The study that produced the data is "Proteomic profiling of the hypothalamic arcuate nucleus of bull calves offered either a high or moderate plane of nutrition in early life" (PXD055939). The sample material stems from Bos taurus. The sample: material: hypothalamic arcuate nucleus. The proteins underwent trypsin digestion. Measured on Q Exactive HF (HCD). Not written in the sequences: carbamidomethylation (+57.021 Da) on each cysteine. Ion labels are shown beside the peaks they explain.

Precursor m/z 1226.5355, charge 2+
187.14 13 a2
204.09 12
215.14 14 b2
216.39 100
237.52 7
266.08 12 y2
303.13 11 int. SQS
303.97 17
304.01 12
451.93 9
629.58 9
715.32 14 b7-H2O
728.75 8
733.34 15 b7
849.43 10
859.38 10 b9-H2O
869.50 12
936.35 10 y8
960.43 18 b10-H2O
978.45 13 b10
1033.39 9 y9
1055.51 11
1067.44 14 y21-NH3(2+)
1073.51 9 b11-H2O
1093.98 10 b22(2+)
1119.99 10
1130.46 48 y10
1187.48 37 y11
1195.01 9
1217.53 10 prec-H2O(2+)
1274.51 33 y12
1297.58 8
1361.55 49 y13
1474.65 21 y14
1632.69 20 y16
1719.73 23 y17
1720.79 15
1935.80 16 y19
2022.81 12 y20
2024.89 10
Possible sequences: {"TLSQSSESGTLSSGPPGHTM[Oxidation]EVSC": "near certain"}
Modified residues: oxidation on M20
Formula: C97H158N28O42S2
Order not shown by the fragments: T1-L2, S3-Q4, S6-E7, G9-T10, G17-V22, S23-C24